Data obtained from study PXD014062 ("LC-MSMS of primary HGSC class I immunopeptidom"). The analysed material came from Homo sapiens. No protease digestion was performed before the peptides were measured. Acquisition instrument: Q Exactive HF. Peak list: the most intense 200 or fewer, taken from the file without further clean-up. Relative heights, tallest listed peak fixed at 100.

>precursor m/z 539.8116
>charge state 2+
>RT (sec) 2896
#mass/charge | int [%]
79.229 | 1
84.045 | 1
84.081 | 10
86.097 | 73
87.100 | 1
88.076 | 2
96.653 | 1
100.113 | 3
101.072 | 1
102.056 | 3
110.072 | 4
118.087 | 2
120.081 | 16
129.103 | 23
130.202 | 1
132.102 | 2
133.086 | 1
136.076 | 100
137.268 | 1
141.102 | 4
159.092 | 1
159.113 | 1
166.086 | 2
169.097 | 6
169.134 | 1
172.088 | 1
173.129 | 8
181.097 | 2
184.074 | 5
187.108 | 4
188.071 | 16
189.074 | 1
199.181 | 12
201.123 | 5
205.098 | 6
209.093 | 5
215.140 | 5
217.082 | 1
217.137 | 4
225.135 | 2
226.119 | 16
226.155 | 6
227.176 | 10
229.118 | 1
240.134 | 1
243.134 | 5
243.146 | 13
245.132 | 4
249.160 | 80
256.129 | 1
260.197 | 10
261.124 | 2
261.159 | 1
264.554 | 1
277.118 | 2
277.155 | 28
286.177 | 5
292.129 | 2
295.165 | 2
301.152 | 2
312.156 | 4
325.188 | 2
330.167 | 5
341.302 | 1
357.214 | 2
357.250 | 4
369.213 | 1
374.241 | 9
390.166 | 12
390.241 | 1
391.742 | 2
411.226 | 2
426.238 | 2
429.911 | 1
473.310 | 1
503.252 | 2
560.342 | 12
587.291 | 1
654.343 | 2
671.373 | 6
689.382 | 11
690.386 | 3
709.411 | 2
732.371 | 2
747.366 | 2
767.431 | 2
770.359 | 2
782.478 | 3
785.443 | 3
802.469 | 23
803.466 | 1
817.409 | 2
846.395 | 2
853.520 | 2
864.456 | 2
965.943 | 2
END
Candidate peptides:
  YLLESVNKL, 99%
Mods: none
Elemental formula: C50H83N11O15
Theoretical neutral mass: 1077.6070 Da
Error: +1.5 ppm
Protein match: Plasminogen activator inhibitor 2 (SERPINB2, P05120)
Location: 121-129
Organism: Homo sapiens
Precursor neutral mass: 1077.609 Da
Residues whose order the peaks leave open: Y1-L2
Matched peaks: 136.08 immonium Y, 249.16 a2+, 86.10 immonium L/I, 277.16 b2+, 802.47 y7+, 243.15 int. NK, 199.18 int. LL-CO, 560.34 y5+, 689.38 y6+, 260.20 y2+, 227.18 int. LL, 84.08 immonium K-NH3, 374.24 y3+, 671.37 y6-H2O+, 169.10 int. SV-H2O, 330.17 int. LES, 243.13 int. LE, 215.14 int. LE-CO, 187.11 int. SV, 312.16 int. LES-H2O, 785.44 y7-NH3+, 690.39 y6+ M+1, 102.06 immonium E, 301.15 int. SVN, 132.10 y1+, 357.21 y3-NH3+, 473.31 y4+, 84.05 immonium E-H2O, 390.24 b3+, 217.08 int. ES, 159.11 int. SV-CO, 87.10 immonium L/I M+1, 803.47 y7+ M+1